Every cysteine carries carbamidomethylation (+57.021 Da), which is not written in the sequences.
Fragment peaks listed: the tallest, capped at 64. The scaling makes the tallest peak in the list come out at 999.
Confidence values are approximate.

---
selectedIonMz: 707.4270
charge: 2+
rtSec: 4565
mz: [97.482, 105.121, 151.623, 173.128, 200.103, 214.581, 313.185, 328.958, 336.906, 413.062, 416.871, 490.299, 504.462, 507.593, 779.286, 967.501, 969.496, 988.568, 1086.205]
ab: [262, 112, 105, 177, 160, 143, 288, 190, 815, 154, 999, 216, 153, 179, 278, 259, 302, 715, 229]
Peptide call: QALIGIISQPFVK (prob. 0.90)
PTMs: none
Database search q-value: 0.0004
Protein match: 3'(2'),5'-bisphosphate nucleotidase (GSPATT00032260001, A0BU11)
Residues: 143-155
Protein's organism: Paramecium tetraurelia
Order taken from the database: Q1-A2, G5-Q9, P10-K13
Explained peaks: 988.568 [y9], 313.185 [b3], 490.299 [y4], 200.103 [b2]

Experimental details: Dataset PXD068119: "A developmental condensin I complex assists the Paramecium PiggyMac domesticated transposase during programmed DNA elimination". The sample under study is from Paramecium tetraurelia. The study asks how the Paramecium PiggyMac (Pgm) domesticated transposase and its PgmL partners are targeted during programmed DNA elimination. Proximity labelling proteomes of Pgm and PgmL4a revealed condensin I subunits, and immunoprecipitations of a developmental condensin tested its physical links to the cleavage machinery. Proteins were subjected to digestion with trypsin. Measured on timsTOF Pro 2.